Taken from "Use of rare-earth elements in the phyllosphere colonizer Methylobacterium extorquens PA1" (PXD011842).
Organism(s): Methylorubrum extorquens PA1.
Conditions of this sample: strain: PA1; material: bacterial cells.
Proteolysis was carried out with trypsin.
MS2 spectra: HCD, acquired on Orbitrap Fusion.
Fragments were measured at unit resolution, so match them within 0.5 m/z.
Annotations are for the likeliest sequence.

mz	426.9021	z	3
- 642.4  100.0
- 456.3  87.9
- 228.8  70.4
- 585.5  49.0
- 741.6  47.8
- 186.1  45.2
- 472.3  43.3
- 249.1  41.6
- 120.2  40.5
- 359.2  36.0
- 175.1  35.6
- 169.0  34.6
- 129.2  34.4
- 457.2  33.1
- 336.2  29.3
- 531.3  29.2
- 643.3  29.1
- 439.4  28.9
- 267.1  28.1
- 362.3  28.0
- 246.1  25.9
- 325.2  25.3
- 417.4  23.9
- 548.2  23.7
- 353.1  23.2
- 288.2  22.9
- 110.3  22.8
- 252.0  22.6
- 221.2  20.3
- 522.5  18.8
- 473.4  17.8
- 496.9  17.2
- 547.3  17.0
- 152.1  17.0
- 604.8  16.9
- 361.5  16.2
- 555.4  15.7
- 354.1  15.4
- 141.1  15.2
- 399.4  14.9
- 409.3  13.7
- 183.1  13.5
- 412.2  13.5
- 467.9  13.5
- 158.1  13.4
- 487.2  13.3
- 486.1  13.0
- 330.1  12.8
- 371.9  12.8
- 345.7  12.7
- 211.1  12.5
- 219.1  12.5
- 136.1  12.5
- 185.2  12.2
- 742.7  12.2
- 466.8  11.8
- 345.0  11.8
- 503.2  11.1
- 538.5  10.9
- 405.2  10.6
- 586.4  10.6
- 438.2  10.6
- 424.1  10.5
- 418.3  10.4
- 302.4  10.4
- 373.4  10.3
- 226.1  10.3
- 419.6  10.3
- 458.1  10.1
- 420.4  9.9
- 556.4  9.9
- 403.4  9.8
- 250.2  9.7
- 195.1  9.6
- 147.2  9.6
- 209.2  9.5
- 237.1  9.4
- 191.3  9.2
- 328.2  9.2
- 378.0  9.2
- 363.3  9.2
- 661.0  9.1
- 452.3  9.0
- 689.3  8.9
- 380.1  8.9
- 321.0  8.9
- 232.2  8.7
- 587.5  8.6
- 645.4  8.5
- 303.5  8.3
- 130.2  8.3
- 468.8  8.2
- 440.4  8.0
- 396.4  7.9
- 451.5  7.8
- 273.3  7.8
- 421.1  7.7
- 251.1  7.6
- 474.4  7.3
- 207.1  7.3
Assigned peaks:
169.0	b2-NH3+
175.1	y1+
186.1	b2+
228.8	y4++
246.1	y2+
359.2	y3+
412.2	b9++
421.1	precursor-H2O+++
456.3	y4+
457.2	y4+ isotope
496.9	y10++
547.3	y11++
555.4	y5+
642.4	y6+
643.3	y6+ isotope
741.6	y7+
742.7	y7+ isotope
Candidates: {"GQTGGHVSVPIAR": "near certain, 99%"}
Modified residues: none; Elemental formula: C54H91N19O17; Theoretical neutral mass: 1277.6840 Da; Mass error: +0.3 ppm; Intensity explained: 33%; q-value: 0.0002; Order taken from the database: G1-Q2, G4-H6